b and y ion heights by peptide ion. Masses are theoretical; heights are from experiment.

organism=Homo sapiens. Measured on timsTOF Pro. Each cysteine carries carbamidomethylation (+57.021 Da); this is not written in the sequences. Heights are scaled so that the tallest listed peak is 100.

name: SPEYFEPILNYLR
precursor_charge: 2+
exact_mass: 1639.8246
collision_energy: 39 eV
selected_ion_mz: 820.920
x: [314.13, 477.20, 624.27, 753.31, 888.53, 963.45, 1017.57, 1164.64, 1327.70]
relInt: [37, 100, 28, 51, 39, 32, 45, 59, 23]
label: ["b(3)", "b(4)", "b(5)", "b(6)", "y(7)", "b(8)", "y(8)", "y(9)", "y(10)"]

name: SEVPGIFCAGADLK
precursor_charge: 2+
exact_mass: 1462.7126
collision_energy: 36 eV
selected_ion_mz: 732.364
x: [217.08, 260.20, 316.15, 503.28, 574.32, 734.35, 881.42, 890.41, 994.50, 1018.47, 1051.52, 1148.58]
relInt: [49, 69, 57, 66, 100, 24, 66, 70, 72, 51, 60, 100]
label: ["b(2)", "y(2)", "b(3)", "y(5)", "y(6)", "y(7)", "y(8)", "b(8)", "y(9)", "b(10)", "y(10)", "y(11)"]

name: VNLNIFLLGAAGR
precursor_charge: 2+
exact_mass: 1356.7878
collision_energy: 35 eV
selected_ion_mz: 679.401
x: [431.24, 441.25, 544.32, 657.40, 804.47, 917.56, 1031.60, 1144.68]
relInt: [71, 100, 62, 92, 91, 55, 8, 50]
label: ["y(5)", "b(4)", "y(6)", "y(7)", "y(8)", "y(9)", "y(10)", "y(11)"]

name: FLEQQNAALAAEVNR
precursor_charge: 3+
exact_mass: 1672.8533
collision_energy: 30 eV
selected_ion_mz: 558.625
x: [261.16, 289.16, 330.18, 388.23, 390.20, 517.27, 518.26, 588.31, 646.32, 659.35, 760.36, 772.43, 831.40, 843.47, 902.44, 914.51, 1015.52, 1028.55]
relInt: [24, 28, 24, 27, 18, 37, 20, 81, 26, 100, 32, 53, 31, 38, 30, 21, 14, 11]
label: ["b(2)", "y(2)", "y(6) 2+", "y(3)", "b(3)", "y(4)", "b(4)", "y(5)", "b(5)", "y(6)", "b(6)", "y(7)", "b(7)", "y(8)", "b(8)", "y(9)", "b(9)", "y(10)"]

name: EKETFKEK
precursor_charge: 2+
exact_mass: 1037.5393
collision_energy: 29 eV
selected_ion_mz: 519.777
x: [387.19, 551.32, 652.37, 763.40, 781.41, 892.44, 909.50]
relInt: [37, 68, 31, 19, 100, 30, 31]
label: ["b(3)", "y(4)", "y(5)", "b(6)", "y(6)", "b(7)", "y(7)"]

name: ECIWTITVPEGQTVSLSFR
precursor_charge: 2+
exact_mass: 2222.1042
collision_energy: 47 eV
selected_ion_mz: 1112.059
x: [322.19, 403.16, 409.22, 522.30, 589.24, 609.34, 690.29, 708.40, 803.38, 809.45, 904.42, 1003.49, 1220.63, 1229.59, 1319.70, 1420.74]
relInt: [55, 51, 78, 45, 59, 55, 20, 73, 41, 85, 38, 70, 100, 15, 77, 38]
label: ["y(2)", "b(3)", "y(3)", "y(4)", "b(4)", "y(5)", "b(5)", "y(6)", "b(6)", "y(7)", "b(7)", "b(8)", "y(11)", "b(10)", "y(12)", "y(13)"]